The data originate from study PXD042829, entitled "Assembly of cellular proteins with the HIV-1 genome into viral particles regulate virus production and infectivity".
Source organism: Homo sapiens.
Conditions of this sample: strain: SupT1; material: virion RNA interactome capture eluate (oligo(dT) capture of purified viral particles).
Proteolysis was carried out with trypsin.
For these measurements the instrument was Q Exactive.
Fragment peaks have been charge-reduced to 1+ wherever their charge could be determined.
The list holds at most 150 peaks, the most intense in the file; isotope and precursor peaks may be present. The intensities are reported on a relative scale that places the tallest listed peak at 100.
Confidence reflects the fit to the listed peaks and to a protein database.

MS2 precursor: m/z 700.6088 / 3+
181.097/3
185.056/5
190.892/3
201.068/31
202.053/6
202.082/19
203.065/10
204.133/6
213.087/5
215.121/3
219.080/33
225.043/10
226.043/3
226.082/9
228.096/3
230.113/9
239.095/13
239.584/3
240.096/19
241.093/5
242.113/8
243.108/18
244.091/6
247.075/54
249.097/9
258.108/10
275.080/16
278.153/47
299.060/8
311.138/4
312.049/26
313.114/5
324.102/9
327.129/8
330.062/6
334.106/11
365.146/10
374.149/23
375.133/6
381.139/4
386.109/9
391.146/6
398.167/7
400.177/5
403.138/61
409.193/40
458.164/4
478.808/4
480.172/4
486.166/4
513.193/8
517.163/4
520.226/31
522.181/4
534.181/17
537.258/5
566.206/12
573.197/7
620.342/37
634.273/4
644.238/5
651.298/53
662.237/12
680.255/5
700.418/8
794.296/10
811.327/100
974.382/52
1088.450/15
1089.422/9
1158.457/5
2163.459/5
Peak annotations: 811.327 = y6, 403.138 = internal C[Carbamidomethyl]NQ, 247.075 = b2, 651.298 = y5, 974.382 = y7, 278.153 = y2, 409.193 = y3, 219.080 = a2, 520.226 = y4-17, 374.149 = internal NQM, 202.082 = internal SN, 243.108 = internal NQ, 534.181 = internal C[Carbamidomethyl]NQM, 275.080 = internal C[Carbamidomethyl]N, 566.206 = internal YC[Carbamidomethyl]NQ, 334.106 = b3, 203.065 = internal DS, 794.296 = y6-17, 365.146 = internal SNY, 230.113 = internal SAA, 324.102 = internal YC[Carbamidomethyl], 391.146 = internal QMM, 680.255 = b7, 537.258 = y4, 185.056 = internal DS-18, 522.181 = b5, 634.273 = y5-17
Likeliest peptide: MDSSTSAASSSNYC[Carbamidomethyl]NQMMK (prob. 99%)
Chemical formula: C80H130N24O34S4
Theoretical neutral mass: 2098.8064 Da
Precursor error: -0.9 ppm
Cleavages seen: 10 of 18
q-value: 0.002
From protein: Ribonuclease pancreatic (RNASE1, P61823)
Neutral mass: 2098.805 Da
Termini: one end was not made by the enzyme